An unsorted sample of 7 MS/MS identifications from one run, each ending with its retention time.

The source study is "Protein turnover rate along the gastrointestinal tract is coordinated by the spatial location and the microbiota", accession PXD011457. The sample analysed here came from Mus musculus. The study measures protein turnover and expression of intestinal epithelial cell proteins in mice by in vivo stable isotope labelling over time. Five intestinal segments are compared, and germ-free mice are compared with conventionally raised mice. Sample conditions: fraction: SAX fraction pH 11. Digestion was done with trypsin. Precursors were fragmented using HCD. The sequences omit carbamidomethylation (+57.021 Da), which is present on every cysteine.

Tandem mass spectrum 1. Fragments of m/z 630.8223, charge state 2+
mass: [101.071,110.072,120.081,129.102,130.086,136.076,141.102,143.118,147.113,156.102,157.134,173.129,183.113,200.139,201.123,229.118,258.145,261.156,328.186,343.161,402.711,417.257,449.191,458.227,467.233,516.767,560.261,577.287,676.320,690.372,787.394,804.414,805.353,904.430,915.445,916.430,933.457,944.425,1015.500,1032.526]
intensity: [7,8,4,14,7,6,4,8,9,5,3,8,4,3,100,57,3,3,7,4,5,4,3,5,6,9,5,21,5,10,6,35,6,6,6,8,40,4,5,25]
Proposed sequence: DIVENICRGGK
Confidence: 99%
Annotation: 201.12 a2; 229.12 b2; 933.46 y8; 804.41 y7; 1032.53 y9; 577.29 y5; 129.10 y1-H2O; 690.37 y6; 147.11 y1; 516.77 y9++; 916.43 y8-NH3; 130.09 y1-NH3; 328.19 b3; 787.39 y7-NH3; 915.45 y8-H2O; 467.23 y8++; 560.26 y5-NH3; 1015.50 y9-NH3; 458.23 y8-H2O++; 402.71 y7++; 343.16 internal VEN; 417.26 y4; 261.16 y3
Elution time: 46.1 minutes

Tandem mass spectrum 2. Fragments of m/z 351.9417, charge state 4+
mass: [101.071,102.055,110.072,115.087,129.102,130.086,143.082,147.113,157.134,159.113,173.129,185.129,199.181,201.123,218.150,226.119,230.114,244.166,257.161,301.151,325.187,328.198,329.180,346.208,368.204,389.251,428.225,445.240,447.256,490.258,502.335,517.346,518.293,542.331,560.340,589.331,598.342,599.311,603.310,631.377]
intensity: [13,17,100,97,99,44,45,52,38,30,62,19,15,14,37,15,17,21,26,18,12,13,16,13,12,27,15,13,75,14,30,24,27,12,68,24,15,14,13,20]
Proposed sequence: AARELEHSRHAK
Confidence: 99%
Annotation: 110.07 Imm-H; 129.10 y1-H2O; 115.09 a2; 147.11 y1; 143.08 b2; 130.09 y1-NH3; 218.15 y2; 102.06 Imm-E; 598.34 y5; 428.23 b4; 201.12 y2-NH3; 445.24 y11+++; 368.20 y6++
Elution time: 7.1 minutes

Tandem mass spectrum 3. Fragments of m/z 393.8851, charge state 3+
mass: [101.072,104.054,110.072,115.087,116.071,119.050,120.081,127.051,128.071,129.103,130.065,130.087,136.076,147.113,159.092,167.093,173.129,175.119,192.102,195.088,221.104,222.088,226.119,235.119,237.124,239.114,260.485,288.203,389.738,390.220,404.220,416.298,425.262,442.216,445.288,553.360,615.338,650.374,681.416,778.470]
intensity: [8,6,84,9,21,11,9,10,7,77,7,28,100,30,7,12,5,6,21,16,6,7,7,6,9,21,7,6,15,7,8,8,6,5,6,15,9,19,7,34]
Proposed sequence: YTHPQHIRK
Confidence: 99%
Annotation: 136.08 Imm-Y; 110.07 Imm-H; 129.10 y1-H2O; 778.47 y6; 147.11 y1; 130.09 y1-NH3; 239.11 internal TH; 389.74 y6++; 553.36 y4; 237.12 a2; 416.30 y3; 101.07 Imm-Q; 226.12 internal PQ; 681.42 y5; 235.12 internal HP; 221.10 internal TH-H2O
Elution time: 8.0 minutes

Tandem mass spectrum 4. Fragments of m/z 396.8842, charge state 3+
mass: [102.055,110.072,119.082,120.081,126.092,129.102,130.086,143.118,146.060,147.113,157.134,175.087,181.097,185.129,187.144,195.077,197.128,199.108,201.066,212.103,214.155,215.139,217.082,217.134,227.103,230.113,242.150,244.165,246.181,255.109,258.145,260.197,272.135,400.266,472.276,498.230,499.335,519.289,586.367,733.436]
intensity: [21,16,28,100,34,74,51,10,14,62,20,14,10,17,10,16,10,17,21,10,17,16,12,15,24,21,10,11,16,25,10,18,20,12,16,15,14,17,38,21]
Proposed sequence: TQEPFSVRPK
Confidence: 99%
Annotation: 120.08 Imm-F; 129.10 y1-H2O; 147.11 y1; 130.09 y1-NH3; 586.37 y5; 733.44 y6; 102.06 Imm-E; 230.11 b2; 499.34 y4; 400.27 y3; 244.17 y2; 212.10 b2-H2O
Elution time: 33.5 minutes

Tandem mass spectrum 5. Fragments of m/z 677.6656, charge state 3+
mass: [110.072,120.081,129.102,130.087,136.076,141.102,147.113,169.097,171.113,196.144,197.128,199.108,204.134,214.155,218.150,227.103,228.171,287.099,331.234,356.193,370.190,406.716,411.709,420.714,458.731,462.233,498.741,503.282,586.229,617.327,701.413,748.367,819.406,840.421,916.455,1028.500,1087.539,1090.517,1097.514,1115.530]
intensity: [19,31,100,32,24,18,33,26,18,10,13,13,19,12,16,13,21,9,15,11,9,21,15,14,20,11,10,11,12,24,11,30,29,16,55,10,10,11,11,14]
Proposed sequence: TPEERNLTSSPAMNGDLAK
Confidence: 99%
Annotation: 129.10 y1-H2O; 916.46 y9; 147.11 y1; 130.09 y1-NH3; 748.37 y7; 819.41 y8; 169.10 internal PA; 617.33 y6; 458.73 y9++; 141.10 internal PA-CO; 171.11 a2; 840.42 b7; 218.15 y2; 331.23 y3; 411.71 b7-H2O++; 420.71 b7++; 1115.53 b10; 199.11 b2; 227.10 internal PE; 586.23 internal PAMNGD; 462.23 b8-H2O++; 1090.52 y11; 1097.51 b10-H2O; 503.28 y5; 1028.50 b9; 1087.54 a10; 287.10 internal NGD
Elution time: 57.9 minutes

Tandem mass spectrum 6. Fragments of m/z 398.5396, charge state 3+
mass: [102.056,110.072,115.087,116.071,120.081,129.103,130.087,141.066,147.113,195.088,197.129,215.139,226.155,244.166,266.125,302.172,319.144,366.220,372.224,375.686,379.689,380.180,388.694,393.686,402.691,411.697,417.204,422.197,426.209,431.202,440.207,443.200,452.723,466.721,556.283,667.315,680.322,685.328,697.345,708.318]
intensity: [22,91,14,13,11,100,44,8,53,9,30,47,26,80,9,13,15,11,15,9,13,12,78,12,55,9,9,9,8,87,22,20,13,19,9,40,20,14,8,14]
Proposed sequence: ELGRNDHGAPK
Confidence: 99%
Annotation: 129.10 y1-H2O; 110.07 Imm-H; 431.20 b8-H2O++; 244.17 y2; 402.69 b7-H2O++; 147.11 y1; 215.14 a2; 130.09 y1-NH3; 667.32 b6-H2O; 226.16 y2-H2O; 102.06 a1; 440.21 b8++; 443.20 internal GRND; 466.72 b9-H2O++; 372.22 y4; 685.33 b6; 195.09 internal HG; 266.13 internal HGA; 411.70 b7++
Elution time: 7.5 minutes

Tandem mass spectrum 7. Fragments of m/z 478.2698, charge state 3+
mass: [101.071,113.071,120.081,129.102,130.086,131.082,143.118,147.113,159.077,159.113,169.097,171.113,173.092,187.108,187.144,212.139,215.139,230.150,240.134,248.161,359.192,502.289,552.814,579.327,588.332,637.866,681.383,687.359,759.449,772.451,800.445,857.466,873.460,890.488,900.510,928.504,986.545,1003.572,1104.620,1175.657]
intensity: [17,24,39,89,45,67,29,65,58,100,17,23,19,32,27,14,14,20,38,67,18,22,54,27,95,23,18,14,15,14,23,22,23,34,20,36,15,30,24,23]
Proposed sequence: ASVATLMRNLQTK
Confidence: 99%
Annotation: 159.11 internal SV-CO; 588.33 y10++; 129.10 y1-H2O; 248.16 y2; 131.08 a2; 147.11 y1; 159.08 b2; 552.81 y9++; 130.09 y1-NH3; 240.13 b3-H2O; 890.49 y7; 187.11 internal SV; 1003.57 y8; 143.12 internal VA-CO; 579.33 y10-H2O++; 187.14 internal TL-CO; 1104.62 y9; 1175.66 y10; 637.87 y11++; 873.46 y7-NH3; 171.11 internal VA; 502.29 y8++; 230.15 a3; 173.09 internal AT; 359.19 y3-NH3; 681.38 y12++; 101.07 Imm-Q; 169.10 internal SV-H2O; 759.45 y6; 986.55 y8-NH3; 215.14 internal TL
Elution time: 87.3 minutes